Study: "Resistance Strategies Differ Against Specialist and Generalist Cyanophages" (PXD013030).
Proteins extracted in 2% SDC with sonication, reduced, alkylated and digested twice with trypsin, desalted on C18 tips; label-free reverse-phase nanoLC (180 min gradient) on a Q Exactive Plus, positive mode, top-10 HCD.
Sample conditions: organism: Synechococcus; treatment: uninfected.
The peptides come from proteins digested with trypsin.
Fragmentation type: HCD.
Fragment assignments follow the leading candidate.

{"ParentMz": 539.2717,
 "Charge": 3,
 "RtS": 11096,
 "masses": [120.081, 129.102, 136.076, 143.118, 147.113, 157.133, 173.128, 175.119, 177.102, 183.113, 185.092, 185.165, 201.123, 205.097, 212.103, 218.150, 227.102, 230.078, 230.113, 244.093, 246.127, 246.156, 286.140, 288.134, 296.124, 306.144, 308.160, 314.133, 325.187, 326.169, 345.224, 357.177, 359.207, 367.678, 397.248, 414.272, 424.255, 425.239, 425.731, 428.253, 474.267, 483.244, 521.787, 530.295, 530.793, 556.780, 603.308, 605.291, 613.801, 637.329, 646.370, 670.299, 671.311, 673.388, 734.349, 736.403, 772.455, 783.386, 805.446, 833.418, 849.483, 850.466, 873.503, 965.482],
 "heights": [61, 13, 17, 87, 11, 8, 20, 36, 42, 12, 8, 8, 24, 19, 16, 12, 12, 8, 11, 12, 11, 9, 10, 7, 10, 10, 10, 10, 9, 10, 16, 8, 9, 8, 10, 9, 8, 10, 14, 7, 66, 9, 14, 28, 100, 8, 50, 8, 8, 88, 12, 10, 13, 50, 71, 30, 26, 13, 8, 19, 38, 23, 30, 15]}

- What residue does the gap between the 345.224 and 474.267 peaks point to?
  The residue matching the gap of 129.043 is glutamate (E), residue mass 129.043.

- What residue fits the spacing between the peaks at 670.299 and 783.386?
  The gap is 113.087, which matches leucine or isoleucine (L/I), residue mass 113.084.

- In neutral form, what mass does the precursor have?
  1614.793 Da [(m/z − 1.00728) × 3].

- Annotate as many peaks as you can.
  175.119 is y1; 244.093 is b2; 246.156 is y2; 296.124 is int(PES-H2O); 314.133 is int(PES); 325.187 is int(NLP); 345.224 is y3; 357.177 is b3; 367.678 is y6++; 474.267 is y4; 603.308 is y5; 670.299 is b6; 734.349 is y6; 783.386 is b7; 833.418 is y7

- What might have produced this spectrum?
  ENLPESLVMEEVAR - 0.99

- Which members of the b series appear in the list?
  b2, b3, b6 and b7.

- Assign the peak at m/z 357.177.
  You are looking at b3 at m/z 357.177, which corresponds to the first 3 residues (ENL), charge 1+.

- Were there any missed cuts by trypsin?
  Missed sites: 0.

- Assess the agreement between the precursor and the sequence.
  The expected m/z is 539.2714, making the error +0.6 ppm.